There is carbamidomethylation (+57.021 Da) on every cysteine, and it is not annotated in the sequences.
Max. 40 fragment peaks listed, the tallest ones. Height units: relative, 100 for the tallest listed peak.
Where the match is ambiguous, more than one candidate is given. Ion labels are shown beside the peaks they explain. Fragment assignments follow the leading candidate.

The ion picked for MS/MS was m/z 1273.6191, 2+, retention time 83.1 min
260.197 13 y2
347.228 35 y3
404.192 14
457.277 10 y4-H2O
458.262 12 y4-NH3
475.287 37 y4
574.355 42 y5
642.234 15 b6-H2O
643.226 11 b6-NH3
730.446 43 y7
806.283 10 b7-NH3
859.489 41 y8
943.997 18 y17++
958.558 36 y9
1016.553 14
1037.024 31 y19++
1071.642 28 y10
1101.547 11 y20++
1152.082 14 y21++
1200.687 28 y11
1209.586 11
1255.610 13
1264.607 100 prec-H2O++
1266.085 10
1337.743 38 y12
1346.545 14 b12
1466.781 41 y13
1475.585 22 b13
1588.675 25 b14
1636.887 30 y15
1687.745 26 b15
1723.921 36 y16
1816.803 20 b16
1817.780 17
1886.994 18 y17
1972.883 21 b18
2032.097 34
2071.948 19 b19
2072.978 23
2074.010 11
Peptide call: ENTEGEYSGIEHEIVEGVVQSIK (confidence 0.99)
Modified residues: none | Precursor neutral mass: 2545.224 Da

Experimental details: The origin of the sample is Nasonia vitripennis. Proteins were subjected to digestion with trypsin. Data acquired on Q Exactive HF.